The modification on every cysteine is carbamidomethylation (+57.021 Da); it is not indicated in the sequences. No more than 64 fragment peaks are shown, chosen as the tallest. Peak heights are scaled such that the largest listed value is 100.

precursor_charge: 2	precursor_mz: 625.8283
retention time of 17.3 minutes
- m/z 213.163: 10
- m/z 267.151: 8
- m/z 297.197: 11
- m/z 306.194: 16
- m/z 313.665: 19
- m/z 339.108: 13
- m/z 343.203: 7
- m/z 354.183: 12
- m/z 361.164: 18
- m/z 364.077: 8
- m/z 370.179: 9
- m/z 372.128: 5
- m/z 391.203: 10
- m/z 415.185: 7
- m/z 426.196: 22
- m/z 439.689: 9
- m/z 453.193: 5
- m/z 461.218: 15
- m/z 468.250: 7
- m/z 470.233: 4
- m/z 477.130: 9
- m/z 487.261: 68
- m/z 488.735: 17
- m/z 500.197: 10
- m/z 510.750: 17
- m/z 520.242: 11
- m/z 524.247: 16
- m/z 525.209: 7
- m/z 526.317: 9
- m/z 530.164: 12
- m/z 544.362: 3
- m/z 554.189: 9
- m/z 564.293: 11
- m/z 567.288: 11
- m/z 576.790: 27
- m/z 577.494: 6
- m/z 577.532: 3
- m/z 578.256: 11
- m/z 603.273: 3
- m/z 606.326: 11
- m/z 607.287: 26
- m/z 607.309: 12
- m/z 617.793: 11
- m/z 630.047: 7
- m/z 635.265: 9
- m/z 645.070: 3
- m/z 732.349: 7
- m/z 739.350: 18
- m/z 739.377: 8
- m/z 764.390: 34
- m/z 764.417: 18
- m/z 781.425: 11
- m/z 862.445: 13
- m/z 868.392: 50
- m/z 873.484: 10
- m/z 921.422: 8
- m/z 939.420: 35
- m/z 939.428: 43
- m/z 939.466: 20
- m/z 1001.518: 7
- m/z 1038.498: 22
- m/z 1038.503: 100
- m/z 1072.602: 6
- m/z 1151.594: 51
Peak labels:
y(4): 487.261
y(6) +DH: 739.350
y(6)++: 370.179
y(7) +E: 868.392
y(8) +A: 939.428
y(9) +V: 1038.498
b(2) +VL: 213.163
b(7): 764.390
y(4)-NH3: 470.233
y(8)-H2O: 921.422
y(8)-H2O++: 461.218
y(9)-H2O++: 510.750
y(10)-H2O++: 567.288
int. VAED: 415.185
Peptide candidates:
- VLVAEDHPTNR [0.99]
Modified residues: none | Molecular formula: C53H87N17O18 | Calculated mass: 1249.6415 Da | Intensity explained: 31% | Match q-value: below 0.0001 | Protein match: histidine kinase (CCNA_02606, A0A0H3CCJ6) | Protein positions: 720-730 | Species: Caulobacter vibrioides | Neutral mass: 1249.642 Da

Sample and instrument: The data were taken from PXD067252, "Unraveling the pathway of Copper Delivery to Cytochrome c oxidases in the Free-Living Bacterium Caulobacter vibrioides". The sample comes from Caulobacter vibrioides NA1000. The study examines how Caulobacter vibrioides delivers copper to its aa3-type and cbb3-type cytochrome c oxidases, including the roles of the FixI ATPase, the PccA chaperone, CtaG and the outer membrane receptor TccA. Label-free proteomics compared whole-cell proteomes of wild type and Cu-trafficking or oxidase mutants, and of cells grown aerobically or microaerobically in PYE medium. Sample details: strain: NA1000; material: whole cells. Enzyme: trypsin. These spectra were measured on timsTOF Pro.